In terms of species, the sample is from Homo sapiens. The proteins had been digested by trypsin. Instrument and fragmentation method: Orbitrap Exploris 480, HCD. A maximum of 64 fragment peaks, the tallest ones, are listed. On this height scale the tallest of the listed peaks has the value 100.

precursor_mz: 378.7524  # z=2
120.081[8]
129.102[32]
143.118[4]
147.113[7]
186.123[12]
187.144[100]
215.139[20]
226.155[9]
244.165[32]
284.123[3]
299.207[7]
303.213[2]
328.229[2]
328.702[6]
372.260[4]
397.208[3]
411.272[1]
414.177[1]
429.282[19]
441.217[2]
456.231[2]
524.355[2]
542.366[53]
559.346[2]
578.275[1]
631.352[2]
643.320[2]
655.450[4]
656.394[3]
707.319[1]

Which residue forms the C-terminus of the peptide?
It is lysine (K).

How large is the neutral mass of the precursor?
Taking the proton mass 1.00728 off the m/z and then multiplying by 2 gives 755.490 Da.

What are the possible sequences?
TLLGKPK
Confidence: 99%

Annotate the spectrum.
- y1-H2O, 129.10
- y1, 147.11
- int(GK), 186.12
- a2, 187.14
- b2, 215.14
- y2-H2O, 226.16
- y2, 244.17
- int(LGK), 299.21
- y3, 372.26
- y4-H2O, 411.27
- y4, 429.28
- y5, 542.37
- y6, 655.45

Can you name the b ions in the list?
b2.